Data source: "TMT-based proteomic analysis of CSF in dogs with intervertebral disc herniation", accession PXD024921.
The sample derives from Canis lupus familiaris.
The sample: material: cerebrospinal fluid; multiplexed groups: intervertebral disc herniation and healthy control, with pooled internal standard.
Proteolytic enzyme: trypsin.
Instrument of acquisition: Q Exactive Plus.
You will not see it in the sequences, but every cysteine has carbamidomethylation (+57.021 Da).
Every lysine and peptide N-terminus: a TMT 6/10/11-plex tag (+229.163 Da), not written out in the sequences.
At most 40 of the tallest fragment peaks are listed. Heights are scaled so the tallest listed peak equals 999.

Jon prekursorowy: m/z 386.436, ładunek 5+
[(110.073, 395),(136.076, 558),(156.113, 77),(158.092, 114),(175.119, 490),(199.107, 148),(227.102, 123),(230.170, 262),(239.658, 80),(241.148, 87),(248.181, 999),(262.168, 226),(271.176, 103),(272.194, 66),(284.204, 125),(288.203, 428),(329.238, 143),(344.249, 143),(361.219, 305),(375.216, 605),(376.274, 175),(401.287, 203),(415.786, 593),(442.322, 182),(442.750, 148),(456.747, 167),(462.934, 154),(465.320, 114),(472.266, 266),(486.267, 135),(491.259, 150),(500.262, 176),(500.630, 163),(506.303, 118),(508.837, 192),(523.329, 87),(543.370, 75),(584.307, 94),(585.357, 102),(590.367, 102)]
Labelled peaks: -
Leading candidate: none found